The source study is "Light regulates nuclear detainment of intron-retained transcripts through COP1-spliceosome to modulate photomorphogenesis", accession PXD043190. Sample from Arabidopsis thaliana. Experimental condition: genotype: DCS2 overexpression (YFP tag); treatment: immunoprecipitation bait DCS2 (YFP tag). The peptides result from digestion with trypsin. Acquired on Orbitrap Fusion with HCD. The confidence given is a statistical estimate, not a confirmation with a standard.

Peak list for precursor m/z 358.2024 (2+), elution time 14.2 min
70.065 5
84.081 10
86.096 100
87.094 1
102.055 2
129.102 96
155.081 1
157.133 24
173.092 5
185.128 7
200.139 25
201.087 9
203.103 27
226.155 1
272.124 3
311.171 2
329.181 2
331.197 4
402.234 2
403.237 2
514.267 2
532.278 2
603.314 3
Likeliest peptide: LAEAKPS
Estimated probability: 70%
Observed mass: 714.390 Da
Peak annotations:
mz,ion
70.065,Imm-P
84.081,Imm-K-NH3
86.096,Imm-L/I
102.055,Imm-E
157.133,a2
173.092,AE-CO internal
185.128,b2
200.139,AK internal
201.087,AE internal
203.103,y2
226.155,KP internal
272.124,AEA internal
311.171,EAK-H2O internal
329.181,EAK internal
331.197,y3
402.234,y4